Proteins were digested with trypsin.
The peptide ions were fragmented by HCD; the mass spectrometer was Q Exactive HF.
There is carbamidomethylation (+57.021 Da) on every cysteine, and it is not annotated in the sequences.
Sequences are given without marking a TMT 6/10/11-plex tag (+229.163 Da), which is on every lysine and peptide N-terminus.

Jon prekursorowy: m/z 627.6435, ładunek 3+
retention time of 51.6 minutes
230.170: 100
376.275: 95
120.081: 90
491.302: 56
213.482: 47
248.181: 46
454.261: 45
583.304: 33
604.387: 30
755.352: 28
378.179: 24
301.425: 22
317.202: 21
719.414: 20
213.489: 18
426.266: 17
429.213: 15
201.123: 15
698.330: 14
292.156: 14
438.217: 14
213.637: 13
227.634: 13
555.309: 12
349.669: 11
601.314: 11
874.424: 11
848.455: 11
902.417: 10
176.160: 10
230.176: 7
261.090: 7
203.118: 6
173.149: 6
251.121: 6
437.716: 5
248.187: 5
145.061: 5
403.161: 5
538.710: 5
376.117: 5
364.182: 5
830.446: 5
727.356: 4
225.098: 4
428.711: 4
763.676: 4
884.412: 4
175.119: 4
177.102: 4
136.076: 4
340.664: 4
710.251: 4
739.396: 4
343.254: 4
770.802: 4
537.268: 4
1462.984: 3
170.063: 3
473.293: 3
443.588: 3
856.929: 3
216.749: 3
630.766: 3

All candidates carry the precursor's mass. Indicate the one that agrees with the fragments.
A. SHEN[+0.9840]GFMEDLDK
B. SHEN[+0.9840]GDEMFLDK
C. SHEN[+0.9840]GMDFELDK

A
Matches among the b and y ions: 15 for A, 12 for B and 12 for C.

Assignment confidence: almost certain
Peak identities: 230.170 -> cleaved tag; 376.275 -> y1; 120.081 -> immonium F; 491.302 -> y2; 454.261 -> b2; 583.304 -> b3; 604.387 -> y3; 755.352 -> b5; 378.179 -> b5++; 317.202 -> b1; 719.414 -> y4; 426.266 -> a2; 698.330 -> b4; 292.156 -> b3++; 227.634 -> b2++; 555.309 -> a3; 349.669 -> b4++; 874.424 -> a6; 848.455 -> y5; 902.417 -> b6; 261.090 -> internal ME; 376.117 -> internal MED; 830.446 -> y5-H2O; 727.356 -> a5; 884.412 -> b6-H2O; 340.664 -> b4-H2O++; 473.293 -> y2-H2O